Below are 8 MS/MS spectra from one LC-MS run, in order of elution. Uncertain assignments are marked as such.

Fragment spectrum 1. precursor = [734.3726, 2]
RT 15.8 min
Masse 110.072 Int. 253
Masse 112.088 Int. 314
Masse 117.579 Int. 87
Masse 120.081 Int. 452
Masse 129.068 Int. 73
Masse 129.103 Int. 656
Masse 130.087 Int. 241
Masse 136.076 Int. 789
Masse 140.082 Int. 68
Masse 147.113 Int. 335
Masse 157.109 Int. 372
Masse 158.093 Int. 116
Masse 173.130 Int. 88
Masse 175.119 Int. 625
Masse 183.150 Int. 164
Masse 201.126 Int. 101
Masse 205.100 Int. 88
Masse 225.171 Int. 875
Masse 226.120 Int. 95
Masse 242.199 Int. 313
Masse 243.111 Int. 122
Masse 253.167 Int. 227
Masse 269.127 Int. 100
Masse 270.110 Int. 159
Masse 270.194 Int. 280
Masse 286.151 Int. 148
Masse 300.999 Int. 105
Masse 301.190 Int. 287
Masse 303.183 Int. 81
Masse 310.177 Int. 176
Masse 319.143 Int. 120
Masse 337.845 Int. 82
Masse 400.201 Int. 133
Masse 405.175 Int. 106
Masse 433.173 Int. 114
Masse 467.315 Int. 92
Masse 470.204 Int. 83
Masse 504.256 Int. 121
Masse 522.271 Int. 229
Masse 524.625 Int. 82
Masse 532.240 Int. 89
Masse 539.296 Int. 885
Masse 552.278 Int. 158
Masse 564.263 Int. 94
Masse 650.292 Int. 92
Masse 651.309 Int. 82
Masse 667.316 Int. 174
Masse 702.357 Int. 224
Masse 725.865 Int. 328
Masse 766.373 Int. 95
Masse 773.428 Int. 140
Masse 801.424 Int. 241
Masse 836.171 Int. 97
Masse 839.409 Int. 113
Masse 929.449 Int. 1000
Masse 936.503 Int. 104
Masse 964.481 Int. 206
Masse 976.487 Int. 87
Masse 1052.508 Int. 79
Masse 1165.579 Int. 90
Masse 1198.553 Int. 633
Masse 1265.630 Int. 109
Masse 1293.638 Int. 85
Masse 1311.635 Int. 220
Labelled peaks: immonium R-17 (112.088); immonium Y (136.076); y1-18 (157.109); y1-17 (158.093); y1 (175.119); a2 (242.199); internal-NQ (243.111); b2-17 (253.167); internal-PGD (270.110); b2 (270.194); y2-17 (286.151); y2 (303.183); y3-17 (400.201); internal-PGDY (433.173); y4 (504.256); b5-17 (522.271); internal-PGDYV (532.240); b5 (539.296); y5-17 (650.292); y5 (667.316); b6 (702.357); precursor-17(2+) (725.865); y6 (766.373); a7 (773.428); b7 (801.424); y7 (929.449); b8 (964.481); b10 (1165.579); y10 (1198.553); a11 (1265.630); b11 (1293.638); y11 (1311.635)
Match: RLPGDYVYSNQR
Reliability: firm, 99%

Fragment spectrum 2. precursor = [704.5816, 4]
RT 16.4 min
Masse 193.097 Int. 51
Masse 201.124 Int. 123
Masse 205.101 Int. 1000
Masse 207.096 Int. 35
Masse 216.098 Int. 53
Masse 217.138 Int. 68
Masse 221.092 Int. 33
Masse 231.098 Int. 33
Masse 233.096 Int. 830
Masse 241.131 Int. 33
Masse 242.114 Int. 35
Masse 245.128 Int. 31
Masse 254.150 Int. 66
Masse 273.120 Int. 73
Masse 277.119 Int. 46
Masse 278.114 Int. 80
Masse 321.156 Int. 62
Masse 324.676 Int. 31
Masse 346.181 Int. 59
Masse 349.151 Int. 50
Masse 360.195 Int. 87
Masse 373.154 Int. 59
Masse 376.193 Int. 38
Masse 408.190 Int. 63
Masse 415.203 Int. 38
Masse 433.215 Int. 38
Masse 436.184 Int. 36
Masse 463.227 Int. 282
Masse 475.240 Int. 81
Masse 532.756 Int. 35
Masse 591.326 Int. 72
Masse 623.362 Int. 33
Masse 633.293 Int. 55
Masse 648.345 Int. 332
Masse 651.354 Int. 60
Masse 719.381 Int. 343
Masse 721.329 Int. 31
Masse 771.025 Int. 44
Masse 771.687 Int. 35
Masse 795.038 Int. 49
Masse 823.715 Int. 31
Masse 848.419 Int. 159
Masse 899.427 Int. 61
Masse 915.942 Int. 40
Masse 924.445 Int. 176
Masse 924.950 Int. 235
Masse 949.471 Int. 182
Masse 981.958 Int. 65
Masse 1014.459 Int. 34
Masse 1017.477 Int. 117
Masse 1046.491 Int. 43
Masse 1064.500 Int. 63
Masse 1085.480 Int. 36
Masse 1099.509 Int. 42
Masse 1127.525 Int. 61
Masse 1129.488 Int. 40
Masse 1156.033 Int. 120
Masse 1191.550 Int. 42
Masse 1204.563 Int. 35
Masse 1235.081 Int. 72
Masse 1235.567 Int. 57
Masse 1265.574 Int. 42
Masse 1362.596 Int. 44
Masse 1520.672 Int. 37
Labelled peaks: internal-GY-28 (193.097); internal-IS (201.124); a2 (205.101); internal-SAG (216.098); internal-GY (221.092); internal-TE (231.098); b2 (233.096); internal-SAGG (273.120); internal-GGY (278.114); y6(2+) (324.676); b3 (346.181); internal-AGGY (349.151); y7(2+) (360.195); y3 (376.193); b4-18 (415.203); b4 (433.215); y4 (463.227); y9(2+) (475.240); y10(2+) (532.756); y5 (591.326); y12(2+) (633.293); y6 (648.345); y7 (719.381); y22(3+) (771.025); y24(3+) (823.715); y8 (848.419); y17-17(2+) (915.942); y17(2+) (924.445); y17(2+)+i (924.950); y9 (949.471); y18(2+) (981.958); y19(2+) (1017.477); y10-18 (1046.491); y10 (1064.500); y21(2+) (1127.525); y22(2+) (1156.033); y23(2+) (1191.550); y24(2+) (1235.081); y12 (1265.574)
Match: TMISAGGYADTRPVESNDTEAGKSSNR with an M+1 precursor
Reliability: firm, 99%

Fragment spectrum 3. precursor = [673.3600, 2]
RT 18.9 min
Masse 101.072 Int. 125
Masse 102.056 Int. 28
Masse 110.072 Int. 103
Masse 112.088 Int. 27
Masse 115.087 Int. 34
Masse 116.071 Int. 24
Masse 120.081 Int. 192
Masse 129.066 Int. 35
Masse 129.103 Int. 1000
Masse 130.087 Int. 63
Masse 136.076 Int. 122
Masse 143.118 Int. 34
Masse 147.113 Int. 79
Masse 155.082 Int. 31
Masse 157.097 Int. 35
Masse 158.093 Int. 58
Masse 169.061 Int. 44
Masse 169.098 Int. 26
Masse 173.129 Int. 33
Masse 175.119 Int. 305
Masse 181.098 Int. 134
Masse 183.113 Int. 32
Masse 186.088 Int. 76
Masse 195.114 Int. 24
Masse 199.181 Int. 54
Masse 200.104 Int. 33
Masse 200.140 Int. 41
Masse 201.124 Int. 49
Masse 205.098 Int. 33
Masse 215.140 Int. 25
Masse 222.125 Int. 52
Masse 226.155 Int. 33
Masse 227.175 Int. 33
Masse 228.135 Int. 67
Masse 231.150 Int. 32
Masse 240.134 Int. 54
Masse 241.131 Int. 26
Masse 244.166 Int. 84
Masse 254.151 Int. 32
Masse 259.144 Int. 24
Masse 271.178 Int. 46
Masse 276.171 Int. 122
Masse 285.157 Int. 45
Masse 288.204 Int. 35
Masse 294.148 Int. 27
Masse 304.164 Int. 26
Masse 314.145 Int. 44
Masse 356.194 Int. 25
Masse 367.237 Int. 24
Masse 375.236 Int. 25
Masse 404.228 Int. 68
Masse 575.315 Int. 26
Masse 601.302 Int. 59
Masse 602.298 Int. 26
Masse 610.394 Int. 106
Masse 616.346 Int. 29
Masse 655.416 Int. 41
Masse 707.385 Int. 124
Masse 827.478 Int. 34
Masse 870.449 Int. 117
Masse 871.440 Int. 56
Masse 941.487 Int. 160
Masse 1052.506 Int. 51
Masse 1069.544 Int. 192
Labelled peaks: immonium Q (101.072); immonium R-17 (112.088); immonium F (120.081); immonium Y (136.076); y1-17 (158.093); y1 (175.119); b2-17 (259.144); y2-17 (271.178); b2 (276.171); y2 (288.204); y3 (375.236); b3 (404.228); y6 (707.385); y7 (870.449); y8 (941.487); y9 (1069.544)
Match: FKQAYGFQSLR with an M+1 precursor
Reliability: firm, 99%

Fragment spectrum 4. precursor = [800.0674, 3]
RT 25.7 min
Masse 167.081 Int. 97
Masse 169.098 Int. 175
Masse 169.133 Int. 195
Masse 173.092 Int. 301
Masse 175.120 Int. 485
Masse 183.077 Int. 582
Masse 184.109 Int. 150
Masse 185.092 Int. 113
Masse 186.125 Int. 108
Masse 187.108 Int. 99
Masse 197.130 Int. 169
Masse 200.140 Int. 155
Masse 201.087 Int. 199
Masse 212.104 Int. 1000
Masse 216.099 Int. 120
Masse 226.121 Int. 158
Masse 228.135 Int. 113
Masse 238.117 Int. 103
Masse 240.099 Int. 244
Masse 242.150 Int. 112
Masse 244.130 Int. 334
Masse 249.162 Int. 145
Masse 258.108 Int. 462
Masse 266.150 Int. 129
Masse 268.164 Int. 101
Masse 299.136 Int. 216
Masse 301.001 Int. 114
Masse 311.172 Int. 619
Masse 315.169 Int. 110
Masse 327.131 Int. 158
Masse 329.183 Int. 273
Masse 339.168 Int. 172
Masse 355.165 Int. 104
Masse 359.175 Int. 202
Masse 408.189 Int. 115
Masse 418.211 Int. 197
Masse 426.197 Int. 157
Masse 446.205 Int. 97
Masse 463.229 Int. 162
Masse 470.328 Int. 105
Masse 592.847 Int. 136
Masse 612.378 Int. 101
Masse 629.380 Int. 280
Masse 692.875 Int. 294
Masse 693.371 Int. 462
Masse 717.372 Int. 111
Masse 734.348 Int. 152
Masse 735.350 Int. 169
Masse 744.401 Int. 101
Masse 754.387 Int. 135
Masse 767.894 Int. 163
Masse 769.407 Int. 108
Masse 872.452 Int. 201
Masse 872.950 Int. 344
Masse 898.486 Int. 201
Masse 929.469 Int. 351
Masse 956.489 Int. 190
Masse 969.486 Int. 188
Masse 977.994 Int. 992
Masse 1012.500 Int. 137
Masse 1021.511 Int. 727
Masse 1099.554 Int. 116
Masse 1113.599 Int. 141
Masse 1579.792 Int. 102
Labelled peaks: internal-SP-18 (167.081); internal-VS-18 (169.098); a2 (173.092); y1 (175.120); b2-18 (183.077); internal-PN-28 (184.109); internal-SP (185.092); internal-VS (187.108); b2 (201.087); internal-PN (212.104); internal-GVS-18 (226.121); internal-AGV (228.135); b3-18 (240.099); internal-GVS (244.130); b3 (258.108); internal-SPN (299.136); internal-LSN (315.169); b4-18 (339.168); internal-PNF (359.175); b5-18 (426.197); internal-SPNF (446.205); y7 (629.380); y14(2+) (692.875); y14(2+)+i (693.371); y8 (744.401); y17(2+) (872.452); y17(2+)+i (872.950); y18(2+) (929.469); y19-17(2+) (969.486); y19(2+) (977.994); y20-18(2+) (1012.500); y20(2+) (1021.511); y22(2+) (1099.554); y16-17 (1579.792)
Match: EAGVSPNFPDT(-18.01)SLSNRDVAGGGLR
Reliability: speculative, 15%
Competing matches: EAGVSPNFPDTSLS(-18.01)NRDVAGGGLR [speculative, 10%]; EAGVSPNFPDTS(-18.01)LSNRDVAGGGLR [speculative, 10%]; none of these [fair, 65%]

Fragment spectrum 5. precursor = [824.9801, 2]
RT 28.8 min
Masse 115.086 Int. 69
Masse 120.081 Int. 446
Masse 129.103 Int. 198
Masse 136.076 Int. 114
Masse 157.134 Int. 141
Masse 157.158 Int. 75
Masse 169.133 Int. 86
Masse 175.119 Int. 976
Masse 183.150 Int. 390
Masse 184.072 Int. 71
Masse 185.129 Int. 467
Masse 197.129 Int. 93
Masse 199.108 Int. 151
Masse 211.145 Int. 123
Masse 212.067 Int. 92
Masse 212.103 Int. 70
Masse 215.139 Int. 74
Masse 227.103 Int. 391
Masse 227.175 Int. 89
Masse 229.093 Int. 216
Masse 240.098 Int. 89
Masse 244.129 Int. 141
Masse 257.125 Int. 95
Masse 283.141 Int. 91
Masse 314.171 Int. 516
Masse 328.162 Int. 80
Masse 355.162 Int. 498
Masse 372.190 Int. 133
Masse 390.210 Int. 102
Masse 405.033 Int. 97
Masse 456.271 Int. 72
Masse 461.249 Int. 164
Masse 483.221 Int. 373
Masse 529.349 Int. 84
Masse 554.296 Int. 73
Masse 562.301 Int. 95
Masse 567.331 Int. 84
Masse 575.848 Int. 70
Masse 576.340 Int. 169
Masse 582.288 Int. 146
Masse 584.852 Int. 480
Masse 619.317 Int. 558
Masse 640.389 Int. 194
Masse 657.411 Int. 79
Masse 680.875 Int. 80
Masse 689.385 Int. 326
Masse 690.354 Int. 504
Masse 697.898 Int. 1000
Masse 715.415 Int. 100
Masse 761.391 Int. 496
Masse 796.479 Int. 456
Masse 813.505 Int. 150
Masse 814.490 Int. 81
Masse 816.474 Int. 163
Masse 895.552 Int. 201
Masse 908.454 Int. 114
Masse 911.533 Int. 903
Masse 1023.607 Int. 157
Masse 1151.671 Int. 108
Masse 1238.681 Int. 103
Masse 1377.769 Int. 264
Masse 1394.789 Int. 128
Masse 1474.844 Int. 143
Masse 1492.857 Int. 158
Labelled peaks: y1 (175.119); a2 (227.175); internal-PEQ (355.162); internal-PEQQ (483.221); y10-17(2+) (576.340); internal-PEQQV (582.288); y10(2+) (584.852); y5-17 (640.389); y5 (657.411); y12-17(2+) (689.385); y12(2+) (697.898); y7-17 (796.479); y7 (813.505); precursor-17(2+) (816.474); y8-17 (895.552); y9-17 (1023.607); y10-17 (1151.671); y12-17 (1377.769); y12 (1394.789); b13 (1474.844)
Match: (+27.99)-LIPEQQVGVNIVRR
Reliability: speculative, 35%
Competing matches: none of these [fair, 65%]

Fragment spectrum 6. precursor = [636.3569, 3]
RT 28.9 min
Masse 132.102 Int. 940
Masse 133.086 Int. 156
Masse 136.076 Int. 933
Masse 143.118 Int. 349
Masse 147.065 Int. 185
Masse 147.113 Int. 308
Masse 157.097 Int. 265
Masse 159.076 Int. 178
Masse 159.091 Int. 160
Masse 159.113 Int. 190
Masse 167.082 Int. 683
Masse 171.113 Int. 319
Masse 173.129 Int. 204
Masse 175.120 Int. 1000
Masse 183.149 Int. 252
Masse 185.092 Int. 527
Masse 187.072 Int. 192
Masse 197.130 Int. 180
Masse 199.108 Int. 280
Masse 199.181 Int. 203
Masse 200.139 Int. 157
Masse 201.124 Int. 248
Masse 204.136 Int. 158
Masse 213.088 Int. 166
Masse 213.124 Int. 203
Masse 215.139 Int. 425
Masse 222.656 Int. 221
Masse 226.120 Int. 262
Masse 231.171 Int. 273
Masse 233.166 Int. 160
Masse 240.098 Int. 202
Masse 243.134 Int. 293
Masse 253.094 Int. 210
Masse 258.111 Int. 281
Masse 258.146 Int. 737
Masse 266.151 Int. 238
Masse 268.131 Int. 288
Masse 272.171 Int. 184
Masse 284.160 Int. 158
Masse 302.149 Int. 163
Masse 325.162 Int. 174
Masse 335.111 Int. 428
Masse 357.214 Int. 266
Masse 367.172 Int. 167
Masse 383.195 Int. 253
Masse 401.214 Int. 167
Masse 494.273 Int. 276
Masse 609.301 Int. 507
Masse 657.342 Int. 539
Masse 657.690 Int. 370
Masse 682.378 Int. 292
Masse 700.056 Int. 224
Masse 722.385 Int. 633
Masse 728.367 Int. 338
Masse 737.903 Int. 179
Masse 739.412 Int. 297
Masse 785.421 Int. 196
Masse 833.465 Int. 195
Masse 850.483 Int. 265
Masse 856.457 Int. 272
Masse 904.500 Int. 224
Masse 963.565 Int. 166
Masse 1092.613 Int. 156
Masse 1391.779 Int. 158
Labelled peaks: y1 (132.102); b2 (159.076); y2 (231.171); b3 (258.146); internal-PSV-18 (266.151); internal-PSV (284.160); b4 (357.214); b5 (494.273); b6 (609.301); b7 (722.385); b14-18(2+) (737.903); b8 (850.483); b9 (963.565); b10 (1092.613)
Match: TGVVHDIKIEEGLTPSVL
Reliability: firm, 99%

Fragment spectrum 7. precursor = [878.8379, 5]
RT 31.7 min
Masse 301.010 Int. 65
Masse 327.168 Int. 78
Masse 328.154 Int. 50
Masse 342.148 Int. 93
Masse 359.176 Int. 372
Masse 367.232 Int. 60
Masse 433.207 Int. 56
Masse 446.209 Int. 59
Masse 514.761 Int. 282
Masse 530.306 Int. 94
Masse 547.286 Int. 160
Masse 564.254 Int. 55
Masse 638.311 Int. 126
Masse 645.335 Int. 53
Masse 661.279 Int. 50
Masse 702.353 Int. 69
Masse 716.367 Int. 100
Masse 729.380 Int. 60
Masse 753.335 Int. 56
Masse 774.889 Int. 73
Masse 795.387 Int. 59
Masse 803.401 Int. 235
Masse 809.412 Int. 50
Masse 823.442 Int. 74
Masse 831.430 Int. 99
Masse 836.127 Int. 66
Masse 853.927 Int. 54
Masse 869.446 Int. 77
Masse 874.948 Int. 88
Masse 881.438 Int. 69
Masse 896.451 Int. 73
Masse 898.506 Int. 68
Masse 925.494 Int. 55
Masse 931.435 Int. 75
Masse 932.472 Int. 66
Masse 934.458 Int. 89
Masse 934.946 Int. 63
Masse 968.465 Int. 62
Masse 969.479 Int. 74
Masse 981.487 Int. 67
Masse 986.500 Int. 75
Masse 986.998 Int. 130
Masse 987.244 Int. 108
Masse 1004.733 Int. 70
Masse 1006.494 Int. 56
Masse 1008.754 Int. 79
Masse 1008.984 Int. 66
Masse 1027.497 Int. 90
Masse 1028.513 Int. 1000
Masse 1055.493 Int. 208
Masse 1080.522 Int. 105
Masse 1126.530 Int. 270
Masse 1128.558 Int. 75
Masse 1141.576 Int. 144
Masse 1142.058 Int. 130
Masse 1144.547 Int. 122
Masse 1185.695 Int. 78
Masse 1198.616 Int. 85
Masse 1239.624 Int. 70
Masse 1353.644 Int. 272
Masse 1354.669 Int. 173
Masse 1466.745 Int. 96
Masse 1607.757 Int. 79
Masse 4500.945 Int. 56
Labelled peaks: internal-SPAA (327.168); b3-17 (342.148); b3 (359.176); b4 (446.209); y4 (638.311); y5 (753.335); y6 (881.438); y15(2+) (934.458); y7 (968.465); y16(2+) (1027.497); y8 (1055.493); y9 (1126.530); y18(2+) (1141.576); y10 (1239.624); y11 (1353.644); y12 (1466.745)
Match: NMLSPAANFQARPTKNDHIEVWYTHLNLASSKDNWYR with an M+2 precursor
Reliability: fair, 70%
Competing matches: NMLSPAANFQARPTKN(+0.98)DHIEVWYTHLNLASSKDNWYR with an M+1 precursor [speculative, 5%]; NMLSPAAN(+0.98)FQARPTKNDHIEVWYTHLNLASSKDNWYR with an M+1 precursor [speculative, 5%]; none of these [speculative, 20%]

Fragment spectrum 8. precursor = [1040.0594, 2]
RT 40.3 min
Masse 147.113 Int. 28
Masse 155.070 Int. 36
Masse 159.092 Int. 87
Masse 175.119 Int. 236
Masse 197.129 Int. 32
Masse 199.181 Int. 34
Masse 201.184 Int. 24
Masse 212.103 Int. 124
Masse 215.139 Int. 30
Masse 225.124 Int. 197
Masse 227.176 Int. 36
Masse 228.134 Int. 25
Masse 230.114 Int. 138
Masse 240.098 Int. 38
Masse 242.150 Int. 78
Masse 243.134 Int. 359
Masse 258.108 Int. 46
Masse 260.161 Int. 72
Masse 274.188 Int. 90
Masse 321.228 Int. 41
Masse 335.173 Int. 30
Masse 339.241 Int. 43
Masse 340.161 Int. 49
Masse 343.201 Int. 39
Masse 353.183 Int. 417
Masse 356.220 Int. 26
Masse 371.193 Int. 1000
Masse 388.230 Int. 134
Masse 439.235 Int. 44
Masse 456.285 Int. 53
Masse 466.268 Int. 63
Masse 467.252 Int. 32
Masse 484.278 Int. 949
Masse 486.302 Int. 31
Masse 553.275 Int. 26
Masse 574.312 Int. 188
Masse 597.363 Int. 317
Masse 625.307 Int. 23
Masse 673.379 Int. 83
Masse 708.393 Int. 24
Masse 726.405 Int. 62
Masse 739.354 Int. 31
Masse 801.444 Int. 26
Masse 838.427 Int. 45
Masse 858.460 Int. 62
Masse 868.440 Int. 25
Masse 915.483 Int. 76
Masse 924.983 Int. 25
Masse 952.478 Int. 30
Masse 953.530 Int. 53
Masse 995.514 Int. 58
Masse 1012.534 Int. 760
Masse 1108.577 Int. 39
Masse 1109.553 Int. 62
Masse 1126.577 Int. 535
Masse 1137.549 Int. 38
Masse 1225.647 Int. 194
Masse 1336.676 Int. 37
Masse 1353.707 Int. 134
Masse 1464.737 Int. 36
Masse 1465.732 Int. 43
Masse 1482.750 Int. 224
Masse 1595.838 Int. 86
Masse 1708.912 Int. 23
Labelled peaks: immonium W (159.092); y1 (175.119); internal-LI-28 (199.181); internal-NP (212.103); a2 (215.139); b2-18 (225.124); internal-LI (227.176); internal-QV (228.134); internal-TQ (230.114); internal-EQ-18 (240.098); internal-QL (242.150); b2 (243.134); internal-EQ (258.108); y2 (274.188); internal-PGGQ (340.161); a3 (343.201); b3-18 (353.183); internal-LIE (356.220); b3 (371.193); y3 (388.230); a4 (456.285); b4-18 (466.268); b4-17 (467.252); b4 (484.278); y4 (574.312); b5 (597.363); internal-PGGQVW (625.307); y5 (673.379); b6-18 (708.393); b6 (726.405); y6 (801.444); y7 (858.460); y8 (915.483); b8 (953.530); y9-17 (995.514); y9 (1012.534); y10-17 (1109.553); y10 (1126.577); y11 (1225.647); y12-17 (1336.676); y12 (1353.707); y13-18 (1464.737); y13-17 (1465.732); y13 (1482.750); y14 (1595.838); y15 (1708.912)
Match: (+27.99)-ITQLIEQVNPGGQVWNVR
Reliability: good, 85%
Competing matches: none of these [speculative, 15%]

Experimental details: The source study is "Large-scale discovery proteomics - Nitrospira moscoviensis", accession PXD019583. The sample comes from Nitrospira moscoviensis. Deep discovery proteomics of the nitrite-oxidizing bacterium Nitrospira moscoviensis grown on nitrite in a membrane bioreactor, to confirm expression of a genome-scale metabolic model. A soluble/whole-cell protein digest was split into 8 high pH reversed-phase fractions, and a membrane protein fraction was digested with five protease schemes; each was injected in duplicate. Sample conditions: strain: M-1; genome: NZ_CP011801.1; material: cells; medium: NOB mineral salts medium with nitrite; setting: membrane bioreactor, steady state; extract: membrane protein fraction (DDM solubilised). Proteolysis: trypsin. Run on Q Exactive.